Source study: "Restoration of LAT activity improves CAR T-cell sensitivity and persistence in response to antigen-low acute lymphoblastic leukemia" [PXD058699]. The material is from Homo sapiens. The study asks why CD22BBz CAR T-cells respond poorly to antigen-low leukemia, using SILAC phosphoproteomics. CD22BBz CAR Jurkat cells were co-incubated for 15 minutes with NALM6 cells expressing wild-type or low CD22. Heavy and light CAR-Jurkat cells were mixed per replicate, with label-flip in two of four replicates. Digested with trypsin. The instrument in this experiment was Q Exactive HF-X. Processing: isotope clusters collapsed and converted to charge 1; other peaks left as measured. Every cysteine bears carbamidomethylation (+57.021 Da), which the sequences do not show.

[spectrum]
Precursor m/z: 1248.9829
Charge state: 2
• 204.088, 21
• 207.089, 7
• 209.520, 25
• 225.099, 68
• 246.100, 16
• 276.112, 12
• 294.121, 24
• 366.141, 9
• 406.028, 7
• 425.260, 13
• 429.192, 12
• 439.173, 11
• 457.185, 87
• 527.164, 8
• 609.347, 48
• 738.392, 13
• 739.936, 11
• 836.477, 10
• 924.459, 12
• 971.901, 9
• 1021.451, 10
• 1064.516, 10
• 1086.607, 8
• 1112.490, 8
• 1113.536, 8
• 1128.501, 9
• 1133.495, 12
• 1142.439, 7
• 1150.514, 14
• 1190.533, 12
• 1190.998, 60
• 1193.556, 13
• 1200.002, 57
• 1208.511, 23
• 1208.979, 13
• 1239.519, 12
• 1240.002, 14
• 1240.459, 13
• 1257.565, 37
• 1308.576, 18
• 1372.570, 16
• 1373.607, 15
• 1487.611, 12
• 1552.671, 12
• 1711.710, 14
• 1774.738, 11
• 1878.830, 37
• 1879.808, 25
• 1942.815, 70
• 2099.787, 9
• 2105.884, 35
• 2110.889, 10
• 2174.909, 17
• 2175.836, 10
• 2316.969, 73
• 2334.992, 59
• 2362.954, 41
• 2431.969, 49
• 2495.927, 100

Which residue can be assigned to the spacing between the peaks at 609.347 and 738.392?
gap=129.045; residue=glutamate (E); residue mass=129.043

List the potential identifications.
HSS[+79.9663]YPAGTEDDEGM[+15.9949]GEEPSPFR[+6.0201] (prob. 0.95)

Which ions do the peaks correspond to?
207.089 is b2-H2O, 225.099 is b2, 294.121 is b3-H3PO4, 425.260 is y3, 457.185 is b4-H3PO4, 609.347 is y5, 738.392 is y6, 924.459 is y8, 971.901 is y18++, 1064.516 is y10-CH4SO, 1128.501 is y10, 1142.439 is b11-H3PO4, 1193.556 is y11-CH4SO, 1200.002 is prec-H3PO4++, 1239.519 is y11-H2O, 1240.002 is prec-H2O++, 1240.459 is prec-NH3++, 1257.565 is y11, 1372.570 is y12, 1487.611 is y13, 1774.738 is y16, 1942.815 is y18, 2105.884 is y19, 2174.909 is y20-H3PO4

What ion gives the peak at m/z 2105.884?
Peak at m/z 2105.884, assigned y19: the last 19 residues (YPAGTEDDEGMGEEPSPFR), charge 1+.

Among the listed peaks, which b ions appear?
b2.

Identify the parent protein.
Bcl2-associated agonist of cell death (BAD, Q92934), residues 73 to 94.

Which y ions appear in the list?
y3, y5, y6, y8, y10, y11, y12, y13, y16, y18 and y19.